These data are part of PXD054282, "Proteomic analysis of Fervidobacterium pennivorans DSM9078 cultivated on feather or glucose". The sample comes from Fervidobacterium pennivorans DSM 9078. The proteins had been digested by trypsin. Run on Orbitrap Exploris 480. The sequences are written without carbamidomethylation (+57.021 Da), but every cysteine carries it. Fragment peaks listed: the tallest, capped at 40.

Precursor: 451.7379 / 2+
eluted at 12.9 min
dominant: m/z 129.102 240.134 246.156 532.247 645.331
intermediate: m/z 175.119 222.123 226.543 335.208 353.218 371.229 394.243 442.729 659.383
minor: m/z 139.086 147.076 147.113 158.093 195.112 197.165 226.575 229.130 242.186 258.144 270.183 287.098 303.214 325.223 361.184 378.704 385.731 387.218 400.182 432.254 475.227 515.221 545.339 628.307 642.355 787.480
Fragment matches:
158.093	y1-17
175.119	y1
229.130	y2-17
240.134	b2-18
242.186	int(KL)
246.156	y2
258.144	b2
287.098	int(GND)
353.218	b3-18
361.184	y3
371.229	b3
378.704	y7-17(2+)
387.218	y7(2+)
400.182	int(LGND)
442.729	prec-18(2+)
475.227	y4
515.221	y5-17
532.247	y5
628.307	y6-17
645.331	y6
Rank 1: EKLGNDAR [99%]
PTMs: none
Elemental formula: C36H63N13O14
Monoisotopic mass: 901.4617 Da
Mass error: -0.5 ppm
Matched intensity: 56%
Bonds covered: 7 of 7
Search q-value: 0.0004
Taxon: Fervidobacterium pennivorans
Observed mass: 901.461 Da
Order not shown by the fragments: none